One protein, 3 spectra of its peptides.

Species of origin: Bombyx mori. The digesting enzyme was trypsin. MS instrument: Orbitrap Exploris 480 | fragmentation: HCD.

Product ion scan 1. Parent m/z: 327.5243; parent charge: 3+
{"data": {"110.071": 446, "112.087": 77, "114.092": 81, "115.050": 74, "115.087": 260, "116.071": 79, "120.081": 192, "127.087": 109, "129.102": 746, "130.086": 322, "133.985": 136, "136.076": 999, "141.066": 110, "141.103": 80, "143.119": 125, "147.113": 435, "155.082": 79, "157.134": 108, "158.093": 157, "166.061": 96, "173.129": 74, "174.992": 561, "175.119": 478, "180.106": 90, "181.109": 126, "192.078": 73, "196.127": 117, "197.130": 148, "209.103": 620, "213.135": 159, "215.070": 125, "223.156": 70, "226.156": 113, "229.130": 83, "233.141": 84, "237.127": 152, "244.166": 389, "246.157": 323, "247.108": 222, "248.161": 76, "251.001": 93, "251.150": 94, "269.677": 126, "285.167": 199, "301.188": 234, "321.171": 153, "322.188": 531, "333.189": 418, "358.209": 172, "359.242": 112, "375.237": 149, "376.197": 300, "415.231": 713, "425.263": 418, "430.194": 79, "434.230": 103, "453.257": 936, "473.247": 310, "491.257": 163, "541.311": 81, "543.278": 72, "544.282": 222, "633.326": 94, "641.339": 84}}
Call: GARPAIGGGPK, probability 90%
Fragment assignments:
imm. R-NH3	112.087
y1-H2O	129.102
y1-NH3	130.086
y1	147.113
y2-H2O	226.156
y2	244.166
b3	285.167
y3	301.188
y4	358.209
y5	415.231
a5	425.263
b5	453.257

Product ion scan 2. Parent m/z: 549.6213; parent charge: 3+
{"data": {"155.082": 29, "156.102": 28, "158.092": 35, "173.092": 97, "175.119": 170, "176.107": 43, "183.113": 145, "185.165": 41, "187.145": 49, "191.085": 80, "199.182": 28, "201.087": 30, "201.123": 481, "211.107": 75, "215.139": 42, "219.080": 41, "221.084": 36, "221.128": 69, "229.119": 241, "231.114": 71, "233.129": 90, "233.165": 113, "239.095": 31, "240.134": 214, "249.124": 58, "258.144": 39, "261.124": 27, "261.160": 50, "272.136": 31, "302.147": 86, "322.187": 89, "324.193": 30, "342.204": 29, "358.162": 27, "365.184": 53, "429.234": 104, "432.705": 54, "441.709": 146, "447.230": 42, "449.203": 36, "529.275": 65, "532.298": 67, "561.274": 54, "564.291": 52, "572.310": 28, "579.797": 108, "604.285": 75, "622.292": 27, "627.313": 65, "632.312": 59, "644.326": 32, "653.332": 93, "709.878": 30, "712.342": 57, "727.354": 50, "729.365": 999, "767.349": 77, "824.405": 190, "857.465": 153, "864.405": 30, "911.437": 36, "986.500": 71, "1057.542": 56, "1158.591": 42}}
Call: EVIFTAEKPANSANR, probability 99%
Fragment assignments:
int TA-H2O	155.082
y1-NH3	158.092
int TA	173.092
y1	175.119
int AE	201.087
a2	201.123
b2-H2O	211.107
int FT-CO	221.128
b2	229.119
int FT-H2O	231.114
int IF-CO	233.165
int EK-H2O	240.134
int FT	249.124
int EK	258.144
int IF	261.160
y2-NH3	272.136
b3-H2O	324.193
b3	342.204
y7++	365.184
y8++	429.234
y4	447.230
int FTAE	449.203
y10++	529.275
y5	561.274
b5-H2O	572.310
y11++	579.797
y6	632.312
b12++	644.326
y12++	653.332
y13++	709.878
y7-NH3	712.342
y7	729.365
y8	857.465
y9	986.500
y10	1057.542
y11	1158.591

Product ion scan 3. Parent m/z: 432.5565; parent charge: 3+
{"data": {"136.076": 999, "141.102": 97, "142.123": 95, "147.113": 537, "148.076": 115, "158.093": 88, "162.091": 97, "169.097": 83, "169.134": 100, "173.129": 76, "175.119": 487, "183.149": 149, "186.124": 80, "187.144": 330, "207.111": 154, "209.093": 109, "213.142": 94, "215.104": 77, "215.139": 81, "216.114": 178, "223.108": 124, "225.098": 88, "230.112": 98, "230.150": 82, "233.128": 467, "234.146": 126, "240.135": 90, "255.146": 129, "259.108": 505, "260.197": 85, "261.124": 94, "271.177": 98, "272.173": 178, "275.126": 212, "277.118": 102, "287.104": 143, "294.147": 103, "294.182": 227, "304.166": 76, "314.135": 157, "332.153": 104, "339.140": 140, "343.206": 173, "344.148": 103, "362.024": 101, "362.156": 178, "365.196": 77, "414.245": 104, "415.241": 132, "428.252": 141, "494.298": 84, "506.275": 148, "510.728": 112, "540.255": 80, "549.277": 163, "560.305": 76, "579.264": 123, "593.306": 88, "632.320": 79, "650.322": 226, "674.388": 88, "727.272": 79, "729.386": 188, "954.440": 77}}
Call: NSHPLPGSYAPR, probability 99%
Fragment assignments:
imm. Y	136.076
y1-NH3	158.093
y1	175.119
y2-NH3	255.146
y2	272.173
b3	339.140
y3	343.206
y4	506.275
b5	549.277
y5	593.306
y6-H2O	632.320
y6	650.322

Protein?
Staphylococcal nuclease domain-containing protein 1 (Tudor-SN, D9N4J4).

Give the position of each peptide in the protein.
EVIFTAEKPANSANR (83-97), GARPAIGGGPK (540-550), NSHPLPGSYAPR (700-711).

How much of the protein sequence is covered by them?
A total of 38 of 888 residues (4%).